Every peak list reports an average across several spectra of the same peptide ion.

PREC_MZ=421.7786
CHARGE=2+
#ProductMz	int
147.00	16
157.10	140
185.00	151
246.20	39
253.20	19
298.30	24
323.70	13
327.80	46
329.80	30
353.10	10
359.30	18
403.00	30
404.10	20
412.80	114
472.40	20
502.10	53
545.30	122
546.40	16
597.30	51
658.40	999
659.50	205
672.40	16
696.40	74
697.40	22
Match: AILWLVK
Assignment confidence: almost certain, 99%
Modifications: none
Molecular formula: C43H71N9O8
Calculated monoisotopic mass: 841.5426 Da
Matched intensity: 90%
Cleavages seen: 5 of 6
Source protein: ARS-binding protein 1 (abp1, P49777)
Residues: 364-370
Protein's organism: Schizosaccharomyces pombe
Order taken from the database: A1-I2
Ions assigned: 147.00: y1, 246.20: y2, 359.30: y3, 545.30: y4, 658.40: y5, 329.80: y5(2+), 185.00: b2, 298.30: b3, 597.30: b5, 696.40: b6, 157.10: a2, 412.80: p-H2O(2+), 546.40: y4 iso1, 659.50: y5 iso1, 697.40: b6 iso1

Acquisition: Taxonomy: Schizosaccharomyces pombe. Ion dissociation was performed by CID. Fragment tolerance: 0.5 m/z.